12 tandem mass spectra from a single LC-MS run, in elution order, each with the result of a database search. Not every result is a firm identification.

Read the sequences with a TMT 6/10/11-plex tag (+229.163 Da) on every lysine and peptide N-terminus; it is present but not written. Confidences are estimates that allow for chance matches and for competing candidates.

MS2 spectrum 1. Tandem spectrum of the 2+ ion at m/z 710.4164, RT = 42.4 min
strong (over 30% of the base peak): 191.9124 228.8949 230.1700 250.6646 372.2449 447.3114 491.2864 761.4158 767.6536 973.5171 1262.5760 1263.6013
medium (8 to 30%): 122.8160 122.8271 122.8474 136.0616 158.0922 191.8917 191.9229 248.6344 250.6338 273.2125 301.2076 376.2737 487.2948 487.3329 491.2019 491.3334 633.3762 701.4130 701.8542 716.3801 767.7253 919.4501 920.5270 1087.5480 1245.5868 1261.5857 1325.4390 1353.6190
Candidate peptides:
  AAQTSVADAK (0.85)
Ion assignments: tag ion at 230.17, a1 at 273.21, b1 at 301.21, b2 at 372.24, y1 at 376.27, y2 at 447.31, y4 at 633.38, parent-H2O²⁺ at 701.41, y7 at 920.53, b8 at 973.52

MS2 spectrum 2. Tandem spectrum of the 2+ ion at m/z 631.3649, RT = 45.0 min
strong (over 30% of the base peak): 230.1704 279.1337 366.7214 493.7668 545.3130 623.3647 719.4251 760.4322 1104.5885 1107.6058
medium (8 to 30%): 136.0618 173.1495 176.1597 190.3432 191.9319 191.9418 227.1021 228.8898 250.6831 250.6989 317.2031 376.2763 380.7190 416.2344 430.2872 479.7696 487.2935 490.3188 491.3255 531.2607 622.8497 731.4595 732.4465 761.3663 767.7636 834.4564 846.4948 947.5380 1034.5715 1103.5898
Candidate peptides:
  ADDQLNK (0.65)
Ion assignments: tag ion at 230.17, y1 at 376.28, b2 at 416.23, y2 at 490.32, b3 at 531.26, parent-NH3²⁺ at 622.85, y4 at 731.46, y5 at 846.49

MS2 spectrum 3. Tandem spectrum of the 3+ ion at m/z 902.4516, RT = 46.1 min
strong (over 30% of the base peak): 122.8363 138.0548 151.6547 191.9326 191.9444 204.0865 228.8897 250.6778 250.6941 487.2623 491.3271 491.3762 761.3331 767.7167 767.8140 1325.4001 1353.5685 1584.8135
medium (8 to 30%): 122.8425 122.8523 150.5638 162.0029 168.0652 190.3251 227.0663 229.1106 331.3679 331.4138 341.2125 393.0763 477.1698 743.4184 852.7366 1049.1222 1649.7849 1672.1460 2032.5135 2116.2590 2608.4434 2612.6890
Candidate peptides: unknown

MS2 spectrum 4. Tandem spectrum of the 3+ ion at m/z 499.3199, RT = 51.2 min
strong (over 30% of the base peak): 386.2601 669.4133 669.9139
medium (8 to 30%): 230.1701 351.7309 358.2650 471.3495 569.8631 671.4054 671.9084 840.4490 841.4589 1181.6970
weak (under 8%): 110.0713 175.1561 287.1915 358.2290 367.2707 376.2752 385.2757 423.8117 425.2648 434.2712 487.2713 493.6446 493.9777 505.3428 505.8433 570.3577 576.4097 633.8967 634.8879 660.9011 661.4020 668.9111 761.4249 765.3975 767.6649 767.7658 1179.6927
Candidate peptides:
  DAAYKLK (0.50)
Ion assignments: tag ion at 230.17, y1-H2O at 358.27, y1 at 376.28, y3²⁺ at 423.81, y2-H2O at 471.35, b3 at 487.27, parent-NH3³⁺ at 493.64, parent-NH3³⁺ iso1 at 493.98, y4²⁺ at 505.34, y4²⁺ iso1 at 505.84

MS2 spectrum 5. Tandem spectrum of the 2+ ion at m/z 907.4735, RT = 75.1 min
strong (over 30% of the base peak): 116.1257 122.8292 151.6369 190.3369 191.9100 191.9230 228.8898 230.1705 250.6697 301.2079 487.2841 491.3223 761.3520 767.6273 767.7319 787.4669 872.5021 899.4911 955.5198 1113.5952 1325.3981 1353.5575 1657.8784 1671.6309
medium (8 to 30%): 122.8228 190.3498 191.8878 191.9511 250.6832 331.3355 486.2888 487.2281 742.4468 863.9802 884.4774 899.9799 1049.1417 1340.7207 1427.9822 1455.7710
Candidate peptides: no confident match

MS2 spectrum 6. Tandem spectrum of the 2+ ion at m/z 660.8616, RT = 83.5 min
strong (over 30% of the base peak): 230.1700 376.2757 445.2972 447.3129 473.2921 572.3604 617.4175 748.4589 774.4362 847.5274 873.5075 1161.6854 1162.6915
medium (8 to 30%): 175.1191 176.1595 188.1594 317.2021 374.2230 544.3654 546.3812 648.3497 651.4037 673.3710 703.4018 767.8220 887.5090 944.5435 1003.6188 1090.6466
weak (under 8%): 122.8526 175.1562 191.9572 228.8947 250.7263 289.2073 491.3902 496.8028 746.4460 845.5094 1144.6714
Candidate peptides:
  GGLTDTLMQR (0.60)
Ion assignments: y1 at 175.12, tag ion at 230.17, y5 at 648.35, b5 at 673.37, b7 at 887.51
Probable co-eluting peptide: SGVVMAVAK (2+, m/z 660.41): b2 at 374.22, y1 at 376.28, y2 at 447.31, b3 at 473.29, y3 at 546.38, b4 at 572.36, y4 at 617.42, b5 at 703.40, y5 at 748.46, b6 at 774.44, y6 at 847.53, b7 at 873.51, b8 at 944.54, y8 at 1003.62

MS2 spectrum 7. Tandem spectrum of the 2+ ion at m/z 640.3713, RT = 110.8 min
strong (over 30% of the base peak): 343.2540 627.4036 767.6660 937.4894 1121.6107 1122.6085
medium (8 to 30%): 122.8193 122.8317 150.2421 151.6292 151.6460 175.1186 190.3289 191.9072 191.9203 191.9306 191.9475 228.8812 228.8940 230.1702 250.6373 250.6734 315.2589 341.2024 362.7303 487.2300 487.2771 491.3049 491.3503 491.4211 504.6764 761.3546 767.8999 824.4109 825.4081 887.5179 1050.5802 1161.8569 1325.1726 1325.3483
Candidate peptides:
  LLGNPYFAR (0.80)
Ion assignments: y1 at 175.12, tag ion at 230.17, a1 at 315.26, b1 at 343.25, b4 at 627.40, y7 at 824.41, b6 at 887.52, y8 at 937.49

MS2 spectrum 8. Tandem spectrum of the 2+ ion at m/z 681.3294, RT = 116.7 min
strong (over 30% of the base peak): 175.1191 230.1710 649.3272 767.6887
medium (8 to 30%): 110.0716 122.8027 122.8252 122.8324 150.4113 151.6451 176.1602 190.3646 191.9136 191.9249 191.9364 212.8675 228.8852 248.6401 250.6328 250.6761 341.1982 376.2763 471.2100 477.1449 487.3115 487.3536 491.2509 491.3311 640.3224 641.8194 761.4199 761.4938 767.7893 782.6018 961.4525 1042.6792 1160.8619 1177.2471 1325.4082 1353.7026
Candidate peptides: no confident match

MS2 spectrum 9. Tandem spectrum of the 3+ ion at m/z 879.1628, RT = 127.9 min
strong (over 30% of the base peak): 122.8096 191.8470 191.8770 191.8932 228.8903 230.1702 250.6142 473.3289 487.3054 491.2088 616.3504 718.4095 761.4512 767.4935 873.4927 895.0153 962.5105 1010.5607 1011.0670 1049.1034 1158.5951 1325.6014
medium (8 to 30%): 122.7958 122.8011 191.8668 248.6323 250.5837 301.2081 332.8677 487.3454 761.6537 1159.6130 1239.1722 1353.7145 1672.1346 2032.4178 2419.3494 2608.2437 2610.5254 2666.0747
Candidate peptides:
  ATVDPEKTLFLDEPMNK (0.60)
Ion assignments: tag ion at 230.17, b1 at 301.21, a3 at 473.33, b4 at 616.35, y4 at 718.41, parent-NH3³⁺ at 873.49, b12²⁺ at 895.02, y13²⁺ at 1010.56, y13²⁺ iso1 at 1011.07, y16-NH3²⁺ at 1159.61

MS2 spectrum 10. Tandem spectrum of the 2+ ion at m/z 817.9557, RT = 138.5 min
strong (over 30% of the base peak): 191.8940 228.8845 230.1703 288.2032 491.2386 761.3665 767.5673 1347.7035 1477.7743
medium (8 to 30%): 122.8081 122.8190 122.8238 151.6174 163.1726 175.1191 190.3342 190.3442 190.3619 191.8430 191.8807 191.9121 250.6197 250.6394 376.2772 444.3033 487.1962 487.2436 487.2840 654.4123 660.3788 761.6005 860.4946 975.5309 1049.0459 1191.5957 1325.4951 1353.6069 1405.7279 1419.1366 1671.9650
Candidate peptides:
  TLTDSLMQLDLR (0.80)
Ion assignments: y1 at 175.12, tag ion at 230.17, y2 at 288.20, b2 at 444.30, b4 at 660.38, b6 at 860.49, y8 at 975.53, y10 at 1191.60, b10 at 1347.70

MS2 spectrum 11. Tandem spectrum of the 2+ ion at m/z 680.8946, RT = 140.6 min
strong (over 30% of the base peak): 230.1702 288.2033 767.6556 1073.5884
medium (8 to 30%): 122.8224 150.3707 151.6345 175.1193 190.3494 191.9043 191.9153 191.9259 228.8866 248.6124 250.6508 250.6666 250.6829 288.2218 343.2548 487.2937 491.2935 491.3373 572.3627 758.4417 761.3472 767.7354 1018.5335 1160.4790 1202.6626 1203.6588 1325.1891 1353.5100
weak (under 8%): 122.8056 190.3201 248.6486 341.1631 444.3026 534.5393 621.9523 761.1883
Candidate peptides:
  LTQWLSDLR (0.85)
Ion assignments: y1 at 175.12, tag ion at 230.17, y2 at 288.20, b1 at 343.25, b2 at 444.30, b3 at 572.36, b4 at 758.44, y8 at 1018.53, b7 at 1073.59

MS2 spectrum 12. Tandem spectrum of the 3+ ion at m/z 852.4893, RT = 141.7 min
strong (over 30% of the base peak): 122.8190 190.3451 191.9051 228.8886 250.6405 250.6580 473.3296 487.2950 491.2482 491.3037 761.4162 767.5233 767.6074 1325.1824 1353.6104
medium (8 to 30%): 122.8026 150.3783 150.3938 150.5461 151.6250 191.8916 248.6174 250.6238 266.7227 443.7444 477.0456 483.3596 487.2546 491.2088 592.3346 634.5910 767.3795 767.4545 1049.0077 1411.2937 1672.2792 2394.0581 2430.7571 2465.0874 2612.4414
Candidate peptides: not identified

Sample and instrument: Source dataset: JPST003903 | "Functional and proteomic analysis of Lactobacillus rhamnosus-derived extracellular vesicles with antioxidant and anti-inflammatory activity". This one is from Lacticaseibacillus rhamnosus. Vesicles lysed in 8 M urea, reduced with DTT, alkylated with iodoacetamide, trypsin digested, C18 desalted, TMT 6-plex labelled and pooled; nano-LC on PepMap C18 50 cm, 180 min gradient, Orbitrap Exploris 480. enzyme=trypsin. Fragmentation was carried out by HCD.